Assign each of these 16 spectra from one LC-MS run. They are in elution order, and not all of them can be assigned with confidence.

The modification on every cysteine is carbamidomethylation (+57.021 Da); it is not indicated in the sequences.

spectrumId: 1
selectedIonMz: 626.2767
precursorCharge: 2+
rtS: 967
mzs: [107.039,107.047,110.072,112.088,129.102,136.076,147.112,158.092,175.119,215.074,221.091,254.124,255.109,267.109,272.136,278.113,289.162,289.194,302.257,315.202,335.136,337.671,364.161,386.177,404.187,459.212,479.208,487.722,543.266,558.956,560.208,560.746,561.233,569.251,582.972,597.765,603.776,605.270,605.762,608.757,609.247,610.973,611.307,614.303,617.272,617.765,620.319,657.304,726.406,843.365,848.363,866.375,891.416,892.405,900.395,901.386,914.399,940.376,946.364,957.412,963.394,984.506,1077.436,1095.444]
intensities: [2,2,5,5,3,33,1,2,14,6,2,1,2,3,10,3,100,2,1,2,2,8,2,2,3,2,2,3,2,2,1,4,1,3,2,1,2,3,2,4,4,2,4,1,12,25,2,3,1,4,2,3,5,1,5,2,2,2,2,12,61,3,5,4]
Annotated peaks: [(289.16, "y2"), (963.39, "b10"), (136.08, "Imm-Y"), (617.77, "precursor-NH3 2+"), (175.12, "y1"), (957.41, "y9-NH3"), (617.27, "precursor-H2O 2+"), (272.14, "y2-NH3"), (112.09, "Imm-R-NH3"), (1077.44, "b11"), (900.40, "y8-NH3"), (843.37, "y7-NH3"), (560.75, "y10-NH3 2+"), (278.11, "b3"), (569.25, "y10 2+"), (657.30, "y5-NH3"), (404.19, "y3"), (487.72, "y9 2+"), (221.09, "internal GY"), (335.14, "b4"), (459.21, "y8 2+"), (946.36, "b10-NH3"), (479.21, "y9-NH3 2+"), (543.27, "y4-NH3"), (848.36, "b9"), (386.18, "y3-H2O"), (158.09, "y1-NH3"), (560.21, "b7-H2O"), (597.77, "y11 2+")]
Top candidate: GGYGGGENRDNR [high, 95%]
Molecular formula: C48H74N20O20
Theoretical neutral mass: 1250.5388 Da
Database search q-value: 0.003
Organism: Ectocarpus siliculosus
Precursor neutral mass: 1250.539 Da
Stretches of unproven order: G5-R9

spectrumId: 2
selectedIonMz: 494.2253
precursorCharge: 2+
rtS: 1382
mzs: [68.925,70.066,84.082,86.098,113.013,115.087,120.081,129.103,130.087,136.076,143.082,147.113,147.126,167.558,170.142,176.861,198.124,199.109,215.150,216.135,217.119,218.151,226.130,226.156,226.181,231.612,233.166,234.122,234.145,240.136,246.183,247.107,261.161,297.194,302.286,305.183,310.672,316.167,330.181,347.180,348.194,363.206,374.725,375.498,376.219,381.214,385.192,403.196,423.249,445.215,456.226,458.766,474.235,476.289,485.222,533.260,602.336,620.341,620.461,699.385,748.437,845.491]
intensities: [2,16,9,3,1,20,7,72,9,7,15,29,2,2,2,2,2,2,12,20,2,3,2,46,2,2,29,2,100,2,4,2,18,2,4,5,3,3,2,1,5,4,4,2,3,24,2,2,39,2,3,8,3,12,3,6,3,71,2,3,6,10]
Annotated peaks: no ion series assigned
Top candidate: none found
Precursor neutral mass: 986.436 Da
A peptide near this m/z would explain some peaks: AAPKPFASAK, 2+, precursor 494.28. Ions: b2 143.08, y1 147.11, y2 218.15, b3 240.14, y3 305.18, y4 376.22, y6 620.34, y7 748.44, y8 845.49

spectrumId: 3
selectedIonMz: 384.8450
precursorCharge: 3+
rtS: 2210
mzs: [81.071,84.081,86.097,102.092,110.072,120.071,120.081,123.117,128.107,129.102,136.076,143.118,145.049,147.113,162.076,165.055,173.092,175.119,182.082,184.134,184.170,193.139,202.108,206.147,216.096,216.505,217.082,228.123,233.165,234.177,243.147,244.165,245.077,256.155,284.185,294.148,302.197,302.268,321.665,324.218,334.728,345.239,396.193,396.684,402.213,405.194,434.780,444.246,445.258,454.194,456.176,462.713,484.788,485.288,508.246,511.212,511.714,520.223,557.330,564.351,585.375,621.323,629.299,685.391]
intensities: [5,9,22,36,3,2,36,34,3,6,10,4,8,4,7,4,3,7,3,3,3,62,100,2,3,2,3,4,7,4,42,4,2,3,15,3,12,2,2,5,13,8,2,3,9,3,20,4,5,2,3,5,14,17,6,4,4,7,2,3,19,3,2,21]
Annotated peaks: no ion series assigned
Top candidate: not identified
Precursor neutral mass: 1151.513 Da

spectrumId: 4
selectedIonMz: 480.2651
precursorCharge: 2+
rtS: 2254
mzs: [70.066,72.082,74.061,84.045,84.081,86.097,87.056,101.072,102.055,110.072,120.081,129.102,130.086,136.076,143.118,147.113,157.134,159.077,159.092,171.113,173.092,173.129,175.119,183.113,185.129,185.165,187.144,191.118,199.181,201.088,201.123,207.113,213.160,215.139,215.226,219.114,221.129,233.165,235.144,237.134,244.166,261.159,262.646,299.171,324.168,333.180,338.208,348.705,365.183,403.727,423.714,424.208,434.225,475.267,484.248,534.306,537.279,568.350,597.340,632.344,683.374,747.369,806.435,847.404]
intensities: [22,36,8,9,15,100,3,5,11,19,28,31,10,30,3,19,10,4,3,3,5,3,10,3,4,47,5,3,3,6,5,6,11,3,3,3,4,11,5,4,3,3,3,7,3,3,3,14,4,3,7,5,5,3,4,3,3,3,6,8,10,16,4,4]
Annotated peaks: [(86.10, "Imm-L/I"), (185.17, "a2"), (72.08, "Imm-V"), (129.10, "y1-H2O"), (70.07, "Imm-P"), (147.11, "y1"), (747.37, "y7"), (84.08, "Imm-K-NH3"), (213.16, "b2"), (130.09, "y1-NH3"), (683.37, "y7-CH4SO"), (632.34, "y6"), (201.12, "y2-NH3"), (365.18, "y3")]
Top candidate: LVDGPLM(+15.99)AK [low, 50%]
Precursor neutral mass: 958.516 Da

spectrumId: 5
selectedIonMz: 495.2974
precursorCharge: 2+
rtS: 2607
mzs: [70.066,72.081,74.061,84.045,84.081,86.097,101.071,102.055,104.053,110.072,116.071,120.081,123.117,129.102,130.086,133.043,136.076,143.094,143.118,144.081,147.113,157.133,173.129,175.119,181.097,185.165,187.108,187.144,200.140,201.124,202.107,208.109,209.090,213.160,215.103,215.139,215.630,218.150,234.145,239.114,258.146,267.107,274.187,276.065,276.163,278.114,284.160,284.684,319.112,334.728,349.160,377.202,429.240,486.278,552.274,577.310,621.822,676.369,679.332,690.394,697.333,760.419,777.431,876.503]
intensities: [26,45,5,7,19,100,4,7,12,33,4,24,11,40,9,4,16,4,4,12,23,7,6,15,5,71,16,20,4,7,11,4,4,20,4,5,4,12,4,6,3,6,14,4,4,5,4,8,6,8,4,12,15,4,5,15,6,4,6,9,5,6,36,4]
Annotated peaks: [(86.10, "Imm-L/I"), (185.17, "a2"), (72.08, "Imm-V"), (129.10, "y1-H2O"), (777.43, "y7"), (147.11, "y1"), (187.14, "internal LT-CO"), (213.16, "b2"), (84.08, "Imm-K-NH3"), (187.11, "internal VS"), (377.20, "y3"), (130.09, "y1-NH3"), (690.39, "y6"), (102.06, "Imm-E"), (201.12, "internal SL"), (84.05, "Imm-E-H2O"), (173.13, "internal SL-CO"), (74.06, "Imm-T"), (215.14, "internal LT"), (876.50, "y8"), (258.15, "y2-H2O")]
Top candidate: IVSLTVTEK [high, 90%]
Molecular formula: C44H80N10O15
Theoretical neutral mass: 988.5805 Da
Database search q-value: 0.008
Organism: Ectocarpus siliculosus
Precursor neutral mass: 988.580 Da
Stretches of unproven order: L4-V6, T7-E8

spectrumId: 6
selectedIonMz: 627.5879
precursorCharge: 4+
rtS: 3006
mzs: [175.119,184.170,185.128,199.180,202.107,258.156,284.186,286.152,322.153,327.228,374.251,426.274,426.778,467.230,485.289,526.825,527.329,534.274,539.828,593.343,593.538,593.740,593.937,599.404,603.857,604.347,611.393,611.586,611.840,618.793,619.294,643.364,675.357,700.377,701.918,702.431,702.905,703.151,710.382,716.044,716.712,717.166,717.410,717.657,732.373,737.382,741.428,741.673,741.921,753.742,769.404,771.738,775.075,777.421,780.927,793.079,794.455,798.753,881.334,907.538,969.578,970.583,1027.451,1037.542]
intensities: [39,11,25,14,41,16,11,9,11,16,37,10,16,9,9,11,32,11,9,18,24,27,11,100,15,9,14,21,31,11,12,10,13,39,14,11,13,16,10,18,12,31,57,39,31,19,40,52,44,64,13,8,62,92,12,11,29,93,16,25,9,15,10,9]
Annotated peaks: [(798.75, "y20 3+"), (777.42, "b7-NH3"), (775.08, "y19 3+"), (175.12, "y1"), (700.38, "y12-CH4SO 2+"), (611.84, "precursor-CH4SO 4+ 13C"), (732.37, "y12 2+"), (794.46, "b7"), (907.54, "b8"), (185.13, "b2"), (611.59, "precursor-CH4SO 4+"), (737.38, "y18 3+"), (258.16, "y2-CH4SO"), (675.36, "y11 2+"), (322.15, "y2"), (534.27, "y13 3+")]
Top candidate: IAINRPELHNAFRPITVNEM(+15.99)R [high, 85%]
Molecular formula: C109H179N35O31S
Theoretical neutral mass: 2506.3227 Da
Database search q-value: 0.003
Organism: Ectocarpus siliculosus
Precursor neutral mass: 2506.322 Da
Stretches of unproven order: N4-E7, A11-E19

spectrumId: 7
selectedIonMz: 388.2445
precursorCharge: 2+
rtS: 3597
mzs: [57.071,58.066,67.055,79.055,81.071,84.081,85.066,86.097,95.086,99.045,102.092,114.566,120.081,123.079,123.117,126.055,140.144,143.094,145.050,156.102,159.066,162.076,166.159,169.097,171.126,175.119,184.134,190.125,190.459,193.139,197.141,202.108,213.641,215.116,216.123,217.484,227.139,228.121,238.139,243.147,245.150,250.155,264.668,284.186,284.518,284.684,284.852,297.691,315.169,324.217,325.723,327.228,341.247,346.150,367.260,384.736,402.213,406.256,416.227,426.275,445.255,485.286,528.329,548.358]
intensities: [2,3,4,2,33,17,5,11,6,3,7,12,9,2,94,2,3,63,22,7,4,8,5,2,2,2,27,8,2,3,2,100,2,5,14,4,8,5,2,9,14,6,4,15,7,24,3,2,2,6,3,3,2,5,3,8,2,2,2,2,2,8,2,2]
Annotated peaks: no ion series assigned
Top candidate: no reliable match
Precursor neutral mass: 774.474 Da

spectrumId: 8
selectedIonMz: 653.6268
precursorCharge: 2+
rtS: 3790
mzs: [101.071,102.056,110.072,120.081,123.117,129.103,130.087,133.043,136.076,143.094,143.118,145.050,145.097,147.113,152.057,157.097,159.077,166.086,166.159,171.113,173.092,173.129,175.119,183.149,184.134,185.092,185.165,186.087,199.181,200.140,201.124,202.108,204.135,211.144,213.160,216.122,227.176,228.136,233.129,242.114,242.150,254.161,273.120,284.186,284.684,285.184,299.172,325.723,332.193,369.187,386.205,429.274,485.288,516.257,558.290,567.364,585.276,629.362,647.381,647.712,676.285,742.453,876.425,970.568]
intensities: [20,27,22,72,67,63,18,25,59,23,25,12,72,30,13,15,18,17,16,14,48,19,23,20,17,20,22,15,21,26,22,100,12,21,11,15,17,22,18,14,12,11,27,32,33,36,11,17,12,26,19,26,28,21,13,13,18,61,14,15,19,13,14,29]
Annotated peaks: no ion series assigned
Top candidate: not identified
Precursor neutral mass: 1305.239 Da

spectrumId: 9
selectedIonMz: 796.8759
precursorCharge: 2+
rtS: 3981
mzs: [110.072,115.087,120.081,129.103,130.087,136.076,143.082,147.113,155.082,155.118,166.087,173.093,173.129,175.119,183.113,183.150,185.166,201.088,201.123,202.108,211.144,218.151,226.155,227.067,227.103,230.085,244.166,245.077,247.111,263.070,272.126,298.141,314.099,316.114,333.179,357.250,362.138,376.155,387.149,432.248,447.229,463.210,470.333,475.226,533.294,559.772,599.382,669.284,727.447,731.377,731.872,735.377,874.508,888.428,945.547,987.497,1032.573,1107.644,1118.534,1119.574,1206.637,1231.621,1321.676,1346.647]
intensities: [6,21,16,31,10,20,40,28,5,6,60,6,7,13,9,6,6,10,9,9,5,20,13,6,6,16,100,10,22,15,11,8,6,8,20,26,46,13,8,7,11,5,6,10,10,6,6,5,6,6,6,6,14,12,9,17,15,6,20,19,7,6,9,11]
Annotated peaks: [(362.14, "b3"), (129.10, "y1-H2O"), (147.11, "y1"), (247.11, "b2"), (1118.53, "y10"), (333.18, "y3"), (218.15, "y2"), (987.50, "y9"), (376.16, "internal M(+15.99)DL"), (888.43, "y8"), (1346.65, "y12"), (447.23, "a4"), (533.29, "y5"), (130.09, "y1-NH3"), (475.23, "b4"), (183.11, "b2-CH4SO"), (201.12, "y2-NH3"), (298.14, "b3-CH4SO"), (432.25, "y4"), (110.07, "Imm-H"), (559.77, "y10 2+"), (1231.62, "y11")]
Top candidate: VM(+15.99)DLMVHM(+15.99)ATVDAK [very high, 99%]
Molecular formula: C66H113N17O22S3
Theoretical neutral mass: 1591.7408 Da
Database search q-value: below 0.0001
Organism: Ectocarpus siliculosus
Precursor neutral mass: 1591.737 Da
Stretches of unproven order: V1-M2, H7-A9

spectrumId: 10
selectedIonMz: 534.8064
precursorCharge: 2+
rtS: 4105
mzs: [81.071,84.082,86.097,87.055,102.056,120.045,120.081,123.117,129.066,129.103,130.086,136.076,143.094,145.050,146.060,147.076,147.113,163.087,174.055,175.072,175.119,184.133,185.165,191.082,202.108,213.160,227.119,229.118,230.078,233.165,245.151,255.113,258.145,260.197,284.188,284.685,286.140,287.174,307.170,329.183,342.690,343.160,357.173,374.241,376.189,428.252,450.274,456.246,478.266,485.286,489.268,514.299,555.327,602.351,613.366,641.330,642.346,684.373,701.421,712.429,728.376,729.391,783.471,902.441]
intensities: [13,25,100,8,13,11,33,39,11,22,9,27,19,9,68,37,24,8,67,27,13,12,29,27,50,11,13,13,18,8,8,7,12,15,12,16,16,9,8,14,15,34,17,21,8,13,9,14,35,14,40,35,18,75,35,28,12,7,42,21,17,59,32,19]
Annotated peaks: [(86.10, "Imm-L/I"), (613.37, "y5"), (478.27, "y8 2+"), (514.30, "y4"), (712.43, "y6"), (357.17, "b3"), (329.18, "a3"), (456.25, "b4"), (175.12, "y1"), (428.25, "a4"), (102.06, "Imm-E"), (87.06, "Imm-N")]
Top candidate: LENVVPELR [low, 60%]
Precursor neutral mass: 1067.598 Da

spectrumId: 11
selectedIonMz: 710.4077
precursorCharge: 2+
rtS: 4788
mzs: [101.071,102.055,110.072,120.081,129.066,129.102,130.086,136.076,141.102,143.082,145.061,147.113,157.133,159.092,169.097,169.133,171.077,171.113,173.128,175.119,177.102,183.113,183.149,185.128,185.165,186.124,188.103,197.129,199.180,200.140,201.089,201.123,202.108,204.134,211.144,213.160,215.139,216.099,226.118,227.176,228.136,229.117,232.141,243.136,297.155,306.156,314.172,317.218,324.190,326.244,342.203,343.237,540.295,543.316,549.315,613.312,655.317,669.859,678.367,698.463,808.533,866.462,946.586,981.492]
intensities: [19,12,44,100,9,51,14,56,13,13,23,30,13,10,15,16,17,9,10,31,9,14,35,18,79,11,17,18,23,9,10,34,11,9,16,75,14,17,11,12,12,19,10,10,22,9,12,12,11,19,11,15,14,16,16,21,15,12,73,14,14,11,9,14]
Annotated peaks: [(185.17, "a2"), (213.16, "b2"), (136.08, "Imm-Y"), (129.10, "y1-H2O"), (147.11, "y1"), (326.24, "b3"), (981.49, "y9"), (130.09, "y1-NH3"), (102.06, "Imm-E"), (866.46, "y8"), (342.20, "internal LLD")]
Top candidate: VILLDYGGSLLEK [moderate, 70%]
Precursor neutral mass: 1418.801 Da

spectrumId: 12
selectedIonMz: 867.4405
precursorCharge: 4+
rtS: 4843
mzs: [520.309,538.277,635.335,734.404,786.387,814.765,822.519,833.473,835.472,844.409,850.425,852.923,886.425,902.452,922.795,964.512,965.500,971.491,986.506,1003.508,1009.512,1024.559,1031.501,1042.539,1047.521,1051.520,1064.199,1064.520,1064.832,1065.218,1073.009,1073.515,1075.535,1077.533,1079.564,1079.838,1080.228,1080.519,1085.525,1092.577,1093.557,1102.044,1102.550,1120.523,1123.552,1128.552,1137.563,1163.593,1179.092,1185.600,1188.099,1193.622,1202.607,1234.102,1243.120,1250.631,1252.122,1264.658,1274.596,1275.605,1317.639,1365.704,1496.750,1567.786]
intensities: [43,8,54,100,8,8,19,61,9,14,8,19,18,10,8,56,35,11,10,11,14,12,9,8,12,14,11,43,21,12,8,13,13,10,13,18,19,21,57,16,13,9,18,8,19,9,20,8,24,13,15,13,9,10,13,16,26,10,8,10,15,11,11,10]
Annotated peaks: [(734.40, "y7"), (833.47, "y8"), (1085.53, "y30 3+"), (964.51, "y9"), (635.34, "y6"), (520.31, "y5"), (1252.12, "b23 2+"), (1179.09, "b22-H2O 2+"), (1137.56, "b21 2+"), (852.92, "y16 2+"), (1102.55, "b20 2+ 13C"), (1092.58, "y10"), (1188.10, "b22 2+"), (1317.64, "b24 2+"), (1051.52, "b19 2+"), (844.41, "y16-NH3 2+"), (1075.54, "y10-NH3"), (1193.62, "y11"), (1243.12, "b23-H2O 2+"), (1047.52, "y29 3+"), (1003.51, "y19 2+"), (1496.75, "y14"), (1365.70, "y13"), (902.45, "y17 2+"), (1567.79, "y15"), (1264.66, "y12"), (1128.55, "b21-H2O 2+"), (1102.04, "b20 2+"), (538.28, "y10-NH3 2+")]
Top candidate: VINDNFGIKEALM(+15.99)TTVHAMTATQMVVDGTSKK [very high, 99%]
Molecular formula: C148H248N40O49S3
Theoretical neutral mass: 3465.7306 Da
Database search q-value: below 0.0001
Organism: Ectocarpus siliculosus
Precursor neutral mass: 3465.733 Da
Stretches of unproven order: V1-I2, D4-M13, G28-K32

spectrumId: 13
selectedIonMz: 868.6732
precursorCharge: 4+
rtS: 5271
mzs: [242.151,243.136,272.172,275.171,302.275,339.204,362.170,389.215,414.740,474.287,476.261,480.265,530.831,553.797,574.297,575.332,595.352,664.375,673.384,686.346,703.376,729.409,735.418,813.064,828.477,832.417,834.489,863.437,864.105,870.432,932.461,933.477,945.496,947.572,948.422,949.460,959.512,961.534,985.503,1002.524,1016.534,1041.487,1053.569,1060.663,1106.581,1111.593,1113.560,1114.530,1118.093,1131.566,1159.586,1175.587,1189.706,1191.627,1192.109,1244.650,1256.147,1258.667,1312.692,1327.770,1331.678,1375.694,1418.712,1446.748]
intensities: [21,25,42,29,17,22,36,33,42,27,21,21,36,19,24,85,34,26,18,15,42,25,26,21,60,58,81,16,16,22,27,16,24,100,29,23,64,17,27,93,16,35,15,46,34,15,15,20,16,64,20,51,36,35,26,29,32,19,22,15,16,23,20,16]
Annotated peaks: [(575.33, "b6"), (959.51, "b10"), (828.48, "b9"), (1175.59, "y10"), (414.74, "b9 2+"), (272.17, "y2"), (1106.58, "b11"), (729.41, "b8"), (574.30, "y5"), (1375.69, "y12"), (339.20, "internal VPAA"), (476.26, "b5"), (480.27, "b10 2+"), (242.15, "internal AAV"), (553.80, "b11 2+"), (1446.75, "y13"), (1111.59, "y10-CH4SO")]
Top candidate: HVPAAVPGVMFLSGGMSEEEASINLNLM(+15.99)NSTPR [moderate, 80%]; HVPAAVPGVMFLSGGM(+15.99)SEEEASINLNLMNSTPR [very low, 10%]
Organism: Ectocarpus siliculosus
Precursor neutral mass: 3470.664 Da

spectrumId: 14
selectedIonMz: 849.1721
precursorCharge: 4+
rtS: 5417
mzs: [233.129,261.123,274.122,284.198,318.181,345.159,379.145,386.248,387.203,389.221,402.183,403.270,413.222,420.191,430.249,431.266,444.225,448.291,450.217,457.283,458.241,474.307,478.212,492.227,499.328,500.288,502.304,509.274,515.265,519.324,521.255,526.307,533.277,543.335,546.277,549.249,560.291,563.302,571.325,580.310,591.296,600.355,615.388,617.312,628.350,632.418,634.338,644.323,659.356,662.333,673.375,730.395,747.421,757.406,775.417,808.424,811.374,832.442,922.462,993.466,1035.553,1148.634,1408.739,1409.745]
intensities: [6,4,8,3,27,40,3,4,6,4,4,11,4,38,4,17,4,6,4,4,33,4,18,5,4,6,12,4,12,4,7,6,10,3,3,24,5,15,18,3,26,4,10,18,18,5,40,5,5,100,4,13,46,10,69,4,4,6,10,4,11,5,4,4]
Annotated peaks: [(1035.55, "y10"), (922.46, "y9"), (1148.63, "y11"), (808.42, "y8"), (509.27, "y5"), (993.47, "b18 2+"), (1409.75, "y13 13C"), (1408.74, "y13"), (402.18, "b4"), (580.31, "y6")]
Top candidate: AAQMGILAM(+15.99)M(+15.99)VHEQLSNQPYIINDLAGAAYK [moderate, 65%]; AAQM(+15.99)GILAM(+15.99)MVHEQLSNQPYIINDLAGAAYK [very low, 10%]; AAQM(+15.99)GILAMM(+15.99)VHEQLSNQPYIINDLAGAAYK [very low, 10%]
Organism: Ectocarpus siliculosus
Precursor neutral mass: 3392.659 Da

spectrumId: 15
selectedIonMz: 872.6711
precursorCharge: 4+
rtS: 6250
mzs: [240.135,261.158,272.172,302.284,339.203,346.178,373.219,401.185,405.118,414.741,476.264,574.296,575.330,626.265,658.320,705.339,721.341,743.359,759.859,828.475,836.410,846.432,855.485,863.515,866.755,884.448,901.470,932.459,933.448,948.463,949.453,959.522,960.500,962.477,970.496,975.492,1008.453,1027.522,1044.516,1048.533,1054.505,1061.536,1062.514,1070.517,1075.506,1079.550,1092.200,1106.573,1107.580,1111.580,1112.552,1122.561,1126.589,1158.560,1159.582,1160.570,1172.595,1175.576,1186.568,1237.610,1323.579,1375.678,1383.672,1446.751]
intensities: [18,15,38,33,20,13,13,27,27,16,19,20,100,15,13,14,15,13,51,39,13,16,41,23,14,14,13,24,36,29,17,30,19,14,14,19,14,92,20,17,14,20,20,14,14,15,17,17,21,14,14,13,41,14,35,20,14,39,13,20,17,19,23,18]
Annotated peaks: [(575.33, "b6"), (828.48, "b9"), (1175.58, "y10"), (272.17, "y2"), (959.52, "b10"), (948.46, "y8"), (1107.58, "b11 13C"), (1061.54, "y9"), (339.20, "internal VPAA"), (574.30, "y5"), (1044.52, "y9-NH3"), (1375.68, "y12"), (476.26, "b5"), (240.14, "internal PAA"), (1446.75, "y13"), (1106.57, "b11"), (414.74, "b9 2+"), (721.34, "y6"), (1158.56, "y10-NH3"), (373.22, "y3")]
Top candidate: HVPAAVPGVMFLSGGM(+15.99)SEEEASINLNLM(+15.99)NSTPR [high, 85%]; HVPAAVPGVM(+15.99)FLSGGMSEEEASINLNLM(+15.99)NSTPR [very low, 5%]
Molecular formula: C148H239N41O50S3
Theoretical neutral mass: 3486.6582 Da
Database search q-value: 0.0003
Organism: Ectocarpus siliculosus
Precursor neutral mass: 3486.655 Da
Stretches of unproven order: H1-A5, P7-V9, L12-E20, S22-I23, N26-L27, N29-S30, P32-R33

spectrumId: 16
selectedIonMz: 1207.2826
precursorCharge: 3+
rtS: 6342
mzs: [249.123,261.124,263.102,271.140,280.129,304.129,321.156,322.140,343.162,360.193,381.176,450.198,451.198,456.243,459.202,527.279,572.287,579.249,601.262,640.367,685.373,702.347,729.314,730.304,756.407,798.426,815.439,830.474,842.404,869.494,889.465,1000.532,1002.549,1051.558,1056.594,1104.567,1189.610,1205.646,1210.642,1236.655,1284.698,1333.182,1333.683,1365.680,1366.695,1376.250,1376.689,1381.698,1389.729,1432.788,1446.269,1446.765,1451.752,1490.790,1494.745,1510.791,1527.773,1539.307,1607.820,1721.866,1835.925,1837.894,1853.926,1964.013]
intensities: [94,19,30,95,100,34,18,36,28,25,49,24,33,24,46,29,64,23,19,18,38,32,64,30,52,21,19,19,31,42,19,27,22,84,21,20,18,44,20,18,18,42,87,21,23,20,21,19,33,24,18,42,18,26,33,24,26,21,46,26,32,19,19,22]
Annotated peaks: [(280.13, "y2"), (271.14, "b3"), (249.12, "internal TF"), (1333.68, "b24 2+ 13C"), (729.31, "y7"), (572.29, "b6"), (756.41, "b8"), (381.18, "y3"), (459.20, "b5"), (1607.82, "b15"), (1333.18, "b24 2+"), (869.49, "b9"), (1446.77, "b26 2+ 13C"), (685.37, "b7"), (322.14, "internal GYT"), (304.13, "internal GYT-H2O"), (1389.73, "b25 2+"), (1494.75, "b14"), (702.35, "internal PYVIND"), (1835.93, "b17"), (842.40, "y8"), (263.10, "y2-NH3"), (343.16, "internal IND"), (1000.53, "b10"), (1721.87, "b16"), (360.19, "internal PYV"), (456.24, "internal INDL"), (1366.70, "b13 13C"), (1964.01, "b18"), (1365.68, "b13"), (261.12, "internal PY"), (601.26, "y5"), (1236.66, "b12"), (1446.27, "b26 2+")]
Top candidate: AAQMGILALMVHEELNNKPYVINDLLGAGYTFN [very high, 99%]
Molecular formula: C163H255N41O48S2
Theoretical neutral mass: 3618.8215 Da
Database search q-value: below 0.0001
Precursor neutral mass: 3618.826 Da
Stretches of unproven order: A1-Q3, M4-G5, V11-H12, P19-D24, G27-A28, G29-Y30, F32-N33

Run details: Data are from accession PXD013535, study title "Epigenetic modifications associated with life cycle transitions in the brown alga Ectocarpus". Source organism: Ectocarpus siliculosus. Experimental condition: strain: Ec32; material: histones from isolated nuclei; extract: acid-extracted histones, SDS-PAGE gel band, protease digest. Protease used: trypsin. Acquisition details: instrument Q Exactive HF-X, fragmentation HCD.